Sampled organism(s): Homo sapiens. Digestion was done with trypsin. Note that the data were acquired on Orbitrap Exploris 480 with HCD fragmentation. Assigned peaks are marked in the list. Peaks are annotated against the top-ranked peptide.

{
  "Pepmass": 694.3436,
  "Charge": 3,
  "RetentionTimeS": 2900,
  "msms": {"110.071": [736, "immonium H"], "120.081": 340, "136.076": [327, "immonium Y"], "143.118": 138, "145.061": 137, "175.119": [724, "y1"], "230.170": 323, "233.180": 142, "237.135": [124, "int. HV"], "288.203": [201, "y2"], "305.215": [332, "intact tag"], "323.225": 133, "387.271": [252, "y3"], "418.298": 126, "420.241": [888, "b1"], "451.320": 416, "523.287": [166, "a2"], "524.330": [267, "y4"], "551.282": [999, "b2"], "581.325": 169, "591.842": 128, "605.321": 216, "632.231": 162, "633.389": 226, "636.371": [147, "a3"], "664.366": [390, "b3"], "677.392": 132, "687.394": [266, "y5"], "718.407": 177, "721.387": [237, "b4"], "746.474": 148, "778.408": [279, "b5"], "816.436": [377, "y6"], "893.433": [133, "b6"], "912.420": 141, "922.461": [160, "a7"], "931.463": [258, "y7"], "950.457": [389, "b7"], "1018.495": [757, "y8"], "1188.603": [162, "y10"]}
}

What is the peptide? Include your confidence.
#1 (tmtpro)-DMLGGN(deam)GISDEYHVIR, very high, 99%

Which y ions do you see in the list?
y1, y2, y3, y4, y5, y6, y7, y8 and y10.

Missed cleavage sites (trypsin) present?
No, none.